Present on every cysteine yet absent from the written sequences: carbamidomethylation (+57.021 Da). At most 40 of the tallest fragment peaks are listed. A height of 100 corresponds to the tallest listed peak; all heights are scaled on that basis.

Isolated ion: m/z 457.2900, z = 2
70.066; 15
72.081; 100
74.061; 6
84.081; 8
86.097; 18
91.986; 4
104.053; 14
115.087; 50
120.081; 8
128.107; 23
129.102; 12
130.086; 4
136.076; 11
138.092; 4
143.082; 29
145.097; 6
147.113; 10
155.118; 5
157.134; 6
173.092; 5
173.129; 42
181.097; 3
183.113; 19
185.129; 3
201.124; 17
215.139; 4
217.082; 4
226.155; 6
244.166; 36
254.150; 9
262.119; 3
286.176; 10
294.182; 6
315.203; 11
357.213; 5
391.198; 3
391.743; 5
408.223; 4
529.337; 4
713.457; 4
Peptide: VTAITLAPK
Match confidence: very strong
Chemical formula: C42H76N10O12 | Theoretical neutral mass: 912.5644 Da | Bonds covered: 5 of 8 | Residues the ladder does not order: V1-T2, A3-I4, T5-L6
Peaks accounted for:
- 147.113: y(1) +K
- 244.166: y(2) +P
- 315.203: y(3) +A
- 529.337: y(5) +TL
- 713.457: y(7) +AI
- 201.124: b(2) +VT
- 129.102: y(1)-18
- 130.086: y(1)-17
- 226.155: y(2)-18
- 183.113: b(2)-18
- 254.150: b(3)-18
- 173.129: a(2)
- 145.097: int(TA-28)
- 157.134: int(AI-28)
- 173.092: int(TA)
- 185.129: int(AI)
- 215.139: int(IT)
- 286.176: int(TAI)
- 70.066: immonium P
- 72.081: immonium V
- 74.061: immonium T
- 84.081: immonium K-17
- 86.097: immonium L/I

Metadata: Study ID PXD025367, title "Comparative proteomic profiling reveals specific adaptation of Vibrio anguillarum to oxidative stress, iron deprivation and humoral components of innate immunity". The specimen is from Vibrio anguillarum. Enzyme used for proteolysis: trypsin. Instrument and fragmentation method: Q Exactive, HCD.